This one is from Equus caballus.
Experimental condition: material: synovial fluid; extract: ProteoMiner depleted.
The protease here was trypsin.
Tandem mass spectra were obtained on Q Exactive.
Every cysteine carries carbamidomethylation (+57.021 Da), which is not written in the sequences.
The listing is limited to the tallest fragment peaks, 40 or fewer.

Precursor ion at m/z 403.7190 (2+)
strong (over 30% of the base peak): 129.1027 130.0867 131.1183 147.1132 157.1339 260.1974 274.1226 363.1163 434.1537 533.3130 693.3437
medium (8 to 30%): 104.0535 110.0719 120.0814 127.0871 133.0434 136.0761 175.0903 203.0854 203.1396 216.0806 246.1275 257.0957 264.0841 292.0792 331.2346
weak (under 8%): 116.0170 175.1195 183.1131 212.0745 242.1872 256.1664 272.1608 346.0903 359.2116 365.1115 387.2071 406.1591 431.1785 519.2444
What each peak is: 274.12: b2+, 363.12: internal-CMA, 147.11: y1+, 129.10: y1-H2O+, 693.34: y6+, 260.20: y2+, 434.15: internal-CMAA, 533.31: y5+, 130.09: y1-NH3+, 331.23: y3+, 203.09: internal-MA, 292.08: internal-CM, 133.04: immonium C(cam), 246.13: a2+, 104.05: immonium M, 264.08: internal-CM-CO, 175.09: internal-MA-CO, 387.21: internal-MAAL, 256.17: internal-AAL, 242.19: y2-H2O+
Shortlist:
#1 LCMAALK	very high
Chemical formula: C34H63N9O9S2 | Calculated monoisotopic mass: 805.4190 Da | Mass error: +5.5 ppm | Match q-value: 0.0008 | Residues whose order the peaks leave open: M3-A4